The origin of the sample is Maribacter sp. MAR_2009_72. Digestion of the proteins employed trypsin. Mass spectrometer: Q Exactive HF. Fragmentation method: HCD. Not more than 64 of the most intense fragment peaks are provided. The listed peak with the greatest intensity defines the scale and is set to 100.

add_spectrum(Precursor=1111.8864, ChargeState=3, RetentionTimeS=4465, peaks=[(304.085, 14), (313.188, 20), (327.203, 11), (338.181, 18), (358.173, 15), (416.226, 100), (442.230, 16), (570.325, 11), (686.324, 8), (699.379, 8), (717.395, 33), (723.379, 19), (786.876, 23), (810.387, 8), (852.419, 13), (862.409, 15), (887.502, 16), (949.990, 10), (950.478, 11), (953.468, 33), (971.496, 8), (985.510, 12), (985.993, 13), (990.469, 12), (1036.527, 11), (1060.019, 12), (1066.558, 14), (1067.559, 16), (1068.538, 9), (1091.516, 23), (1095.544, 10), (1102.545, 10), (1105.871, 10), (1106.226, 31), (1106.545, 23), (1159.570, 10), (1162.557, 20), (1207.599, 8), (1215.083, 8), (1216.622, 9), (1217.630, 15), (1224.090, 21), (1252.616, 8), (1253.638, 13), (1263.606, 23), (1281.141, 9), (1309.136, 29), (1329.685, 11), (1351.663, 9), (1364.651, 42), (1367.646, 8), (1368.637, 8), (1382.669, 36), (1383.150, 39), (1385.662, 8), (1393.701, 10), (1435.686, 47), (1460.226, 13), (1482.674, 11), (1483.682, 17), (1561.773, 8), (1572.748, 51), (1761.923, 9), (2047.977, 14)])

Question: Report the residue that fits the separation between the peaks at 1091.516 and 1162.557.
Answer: The peaks are 71.041 apart, matching alanine (A) with residue mass 71.037.

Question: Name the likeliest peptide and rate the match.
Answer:
#1 VLNDKFGIEEALMTTVHATTATQMTVDGPSR	very strong

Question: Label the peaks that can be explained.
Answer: y4 = 416.226 | y8 = 862.409 | y9 = 990.469 | y10 = 1091.516 | y11 = 1162.557 | y12 = 1263.606 | y13 = 1364.651 | y14 = 1435.686 | y15 = 1572.748 | y15^2 = 786.876 | y22^2 = 1159.570 | y23^2 = 1224.090 | y25^2 = 1309.136 | y26^2 = 1382.669 | b3 = 327.203 | b4 = 442.230 | b5 = 570.325 | b6 = 717.395 | b8 = 887.502 | b11 = 1216.622 | b16 = 1761.923 | b17^2 = 949.990 | b18^2 = 985.510 | y23-18^2 = 1215.083 | b6-18 = 699.379 | b26-17^2 = 1393.701 | internal TVH = 338.181 | internal NDK = 358.173